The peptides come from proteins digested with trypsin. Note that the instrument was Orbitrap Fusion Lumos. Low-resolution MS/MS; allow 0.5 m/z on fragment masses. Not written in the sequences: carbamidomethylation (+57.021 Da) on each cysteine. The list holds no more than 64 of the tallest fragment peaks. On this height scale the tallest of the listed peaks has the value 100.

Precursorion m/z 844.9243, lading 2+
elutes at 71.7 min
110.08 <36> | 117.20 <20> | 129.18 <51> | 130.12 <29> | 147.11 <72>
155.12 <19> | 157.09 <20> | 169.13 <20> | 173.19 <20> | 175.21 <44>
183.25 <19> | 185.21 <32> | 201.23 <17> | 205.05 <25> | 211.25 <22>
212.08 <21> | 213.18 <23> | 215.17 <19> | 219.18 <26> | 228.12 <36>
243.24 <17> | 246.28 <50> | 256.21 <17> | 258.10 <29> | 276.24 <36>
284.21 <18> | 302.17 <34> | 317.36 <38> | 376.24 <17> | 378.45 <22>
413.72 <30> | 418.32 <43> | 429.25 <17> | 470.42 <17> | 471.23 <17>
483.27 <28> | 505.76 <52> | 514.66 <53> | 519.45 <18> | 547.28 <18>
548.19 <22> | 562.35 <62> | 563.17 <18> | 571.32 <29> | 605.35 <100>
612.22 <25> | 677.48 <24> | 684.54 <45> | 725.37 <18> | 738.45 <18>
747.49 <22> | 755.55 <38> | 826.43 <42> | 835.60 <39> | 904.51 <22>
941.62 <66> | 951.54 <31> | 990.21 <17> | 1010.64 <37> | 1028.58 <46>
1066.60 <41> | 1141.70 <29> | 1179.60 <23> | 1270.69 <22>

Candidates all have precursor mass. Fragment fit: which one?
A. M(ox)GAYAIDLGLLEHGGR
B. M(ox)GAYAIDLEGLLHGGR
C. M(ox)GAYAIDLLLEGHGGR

Answer: C (M(ox)GAYAIDLLLEGHGGR).

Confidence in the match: 0.99
What each peak is: 175.21 (y1 +R), 483.27 (y5), 612.22 (y6 +E), 725.37 (y7 +L), 951.54 (y9 +LL), 1066.60 (y10 +D), 1179.60 (y11 +I), 205.05 (b2 +M(ox)G), 276.24 (b3 +A), 738.45 (b7), 157.09 (y1-H2O), 215.17 (y2-NH3), 258.10 (b3-H2O), 605.35 (b6-H2O), 835.60 (p-H2O++), 110.08 (H immonium)